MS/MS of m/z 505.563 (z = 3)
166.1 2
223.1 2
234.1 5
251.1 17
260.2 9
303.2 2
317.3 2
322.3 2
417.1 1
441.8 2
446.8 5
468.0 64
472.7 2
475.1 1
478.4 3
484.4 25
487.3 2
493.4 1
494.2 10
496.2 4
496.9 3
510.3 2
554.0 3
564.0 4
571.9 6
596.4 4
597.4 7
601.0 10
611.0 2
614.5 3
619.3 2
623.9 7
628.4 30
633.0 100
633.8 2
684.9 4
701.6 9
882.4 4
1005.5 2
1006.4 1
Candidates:
- IHASSHGC(+57.02)M(+15.99)EELK, probability 99%
Mods: carbamidomethylation on C8 and oxidation on M9
Chemical formula: C61H99N19O22S2
Calculated mass: 1513.6653 Da
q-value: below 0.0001
Observed mass: 1513.667 Da
Stretches of unproven order: G7-E10
Ion assignments: 223.1 is a2+, 251.1 is b2+, 260.2 is y2+, 317.3 is b6++, 322.3 is b3+, 441.8 is y7++, 468.0 is y12+++, 496.2 is b5+, 554.0 is y9++, 564.0 is b10++, 597.4 is y10++, 619.3 is b11-H2O++, 623.9 is y11-H2O++, 628.4 is b11++, 633.0 is y11++, 684.9 is b12++, 701.6 is y12++, 882.4 is y7+

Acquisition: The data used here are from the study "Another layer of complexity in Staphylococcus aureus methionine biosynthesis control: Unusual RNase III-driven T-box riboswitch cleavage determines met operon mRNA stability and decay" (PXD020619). Taxonomy: Staphylococcus aureus subsp. aureus str. Newman. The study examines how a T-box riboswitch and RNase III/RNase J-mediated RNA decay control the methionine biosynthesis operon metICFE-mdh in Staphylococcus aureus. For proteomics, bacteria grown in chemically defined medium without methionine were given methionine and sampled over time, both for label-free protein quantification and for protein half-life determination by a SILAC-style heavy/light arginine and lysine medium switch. Recorded for this sample: strain: Newman; material: cells; medium: chemically defined medium without methionine; treatment: methionine addition after methionine deprivation; dose: 10 mM methionine; time: 60 min after methionine addition; method: Orbitrap Elite, label-free. Protease used: trypsin. The experiment used CID for fragmentation. Expect fragment mass errors of up to 0.5 m/z.